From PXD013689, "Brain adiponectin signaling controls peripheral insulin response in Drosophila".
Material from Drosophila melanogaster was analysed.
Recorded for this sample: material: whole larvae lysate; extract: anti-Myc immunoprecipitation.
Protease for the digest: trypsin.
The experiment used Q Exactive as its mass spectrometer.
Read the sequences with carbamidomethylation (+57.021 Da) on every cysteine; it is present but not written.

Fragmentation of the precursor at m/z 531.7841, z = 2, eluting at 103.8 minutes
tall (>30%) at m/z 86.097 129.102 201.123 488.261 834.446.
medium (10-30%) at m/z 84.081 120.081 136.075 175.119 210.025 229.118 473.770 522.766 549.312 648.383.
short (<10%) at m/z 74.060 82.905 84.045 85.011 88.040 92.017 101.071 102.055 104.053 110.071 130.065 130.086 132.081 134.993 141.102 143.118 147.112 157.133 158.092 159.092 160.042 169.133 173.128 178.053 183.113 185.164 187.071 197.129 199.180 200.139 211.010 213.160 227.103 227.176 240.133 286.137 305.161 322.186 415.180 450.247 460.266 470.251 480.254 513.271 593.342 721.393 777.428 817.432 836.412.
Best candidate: DIGEVVQFR - 0.99
Modifications: none | Chemical formula: C47H75N13O15 | Monoisotopic mass: 1061.5506 Da | Intensity explained: 58% | Cleavages seen: 7 of 8 | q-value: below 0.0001 | Precursor neutral mass: 1061.554 Da | Order not fixed by the main ion series: D1-I2
Matched peaks: immonium E-H2O (84.05) | immonium L/I (86.10) | a1 (88.04) | immonium Q (101.07) | immonium E (102.06) | immonium F (120.08) | y1-NH3 (158.09) | y1 (175.12) | int. GE (187.07) | a2 (201.12) | b2 (229.12) | b3 (286.14) | y2-NH3 (305.16) | y2 (322.19) | b4 (415.18) | y3 (450.25) | y4 (549.31) | y5 (648.38) | y6 (777.43) | y7-NH3 (817.43) | y7 (834.45)